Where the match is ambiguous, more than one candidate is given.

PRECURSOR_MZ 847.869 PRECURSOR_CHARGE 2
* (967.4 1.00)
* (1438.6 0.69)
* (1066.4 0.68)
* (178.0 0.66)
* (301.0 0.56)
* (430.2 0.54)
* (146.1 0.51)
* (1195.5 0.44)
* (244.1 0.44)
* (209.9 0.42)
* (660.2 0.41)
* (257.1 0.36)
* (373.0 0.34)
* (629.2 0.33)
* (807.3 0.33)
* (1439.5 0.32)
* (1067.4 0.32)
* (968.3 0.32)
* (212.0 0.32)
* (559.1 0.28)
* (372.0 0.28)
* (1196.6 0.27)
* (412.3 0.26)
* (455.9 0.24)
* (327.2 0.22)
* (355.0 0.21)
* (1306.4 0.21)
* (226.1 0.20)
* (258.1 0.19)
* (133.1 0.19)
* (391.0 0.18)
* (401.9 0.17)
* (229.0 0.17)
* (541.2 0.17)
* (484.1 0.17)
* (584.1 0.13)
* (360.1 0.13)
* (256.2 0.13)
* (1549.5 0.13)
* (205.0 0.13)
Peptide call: (cam)-AQDQEVC(cam)FTEEGPK (55%); else other (45%)
Measured neutral mass: 1693.723 Da
Labelled peaks:
244.1: y2
301.0: y3
430.2: y4
559.1: y5
660.2: y6
807.3: y7
967.4: y8
484.1: y8(2+)
1066.4: y9
1195.5: y10
1438.6: y12
257.1: b2
372.0: b3
629.2: b5
226.1: y2-H2O
541.2: y5-H2O
355.0: b3-NH3
229.0: a2
968.3: y8+i
1067.4: y9+i
1196.6: y10+i
1439.5: y12+i

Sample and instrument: Cleaved with trypsin. Peptides were fragmented with HCD. Low-resolution MS/MS; allow 0.5 m/z on fragment masses.